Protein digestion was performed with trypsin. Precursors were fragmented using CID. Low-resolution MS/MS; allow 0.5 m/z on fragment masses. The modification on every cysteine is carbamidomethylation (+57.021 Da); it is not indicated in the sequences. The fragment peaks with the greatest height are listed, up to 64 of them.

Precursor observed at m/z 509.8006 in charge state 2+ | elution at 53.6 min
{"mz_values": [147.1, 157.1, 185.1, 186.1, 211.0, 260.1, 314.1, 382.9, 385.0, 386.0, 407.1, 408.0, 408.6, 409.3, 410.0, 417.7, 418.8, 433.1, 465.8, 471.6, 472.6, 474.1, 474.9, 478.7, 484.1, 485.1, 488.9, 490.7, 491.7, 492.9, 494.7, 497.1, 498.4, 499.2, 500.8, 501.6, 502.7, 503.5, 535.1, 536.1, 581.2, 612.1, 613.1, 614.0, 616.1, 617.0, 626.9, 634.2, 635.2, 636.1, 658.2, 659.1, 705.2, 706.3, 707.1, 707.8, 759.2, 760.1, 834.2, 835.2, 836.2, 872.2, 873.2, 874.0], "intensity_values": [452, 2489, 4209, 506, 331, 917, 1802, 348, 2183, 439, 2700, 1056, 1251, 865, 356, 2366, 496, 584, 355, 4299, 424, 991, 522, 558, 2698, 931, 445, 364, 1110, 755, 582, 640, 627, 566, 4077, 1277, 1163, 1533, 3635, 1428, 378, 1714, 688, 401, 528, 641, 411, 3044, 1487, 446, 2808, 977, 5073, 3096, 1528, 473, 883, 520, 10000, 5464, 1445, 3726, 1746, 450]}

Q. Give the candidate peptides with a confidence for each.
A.
1. ALEAVQFLK - near certain, 99%

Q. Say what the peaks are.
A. {"y1+": 147.1, "b2+": 185.1, "y2+": 260.1, "b3+": 314.1, "b4+": 385.0, "b4+ M+1": 386.0, "y3+": 407.1, "y3+ M+1": 408.0, "y7-H2O++": 408.6, "y7++": 417.7, "y8++": 474.1, "b5+": 484.1, "b5+ M+1": 485.1, "parent-H2O++": 500.8, "y4+": 535.1, "y4+ M+1": 536.1, "b6+": 612.1, "b6+ M+1": 613.1, "y5+": 634.2, "y5+ M+1": 635.2, "y6+": 705.2, "b7+": 759.2, "b7+ M+1": 760.1, "y7+": 834.2, "y7+ M+1": 835.2, "b8+": 872.2, "b8+ M+1": 873.2}

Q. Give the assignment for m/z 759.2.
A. m/z 759.2: b7+, the first 7 residues (ALEAVQF), charge 1+.

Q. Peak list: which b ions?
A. b2, b3, b4, b5, b6, b7 and b8.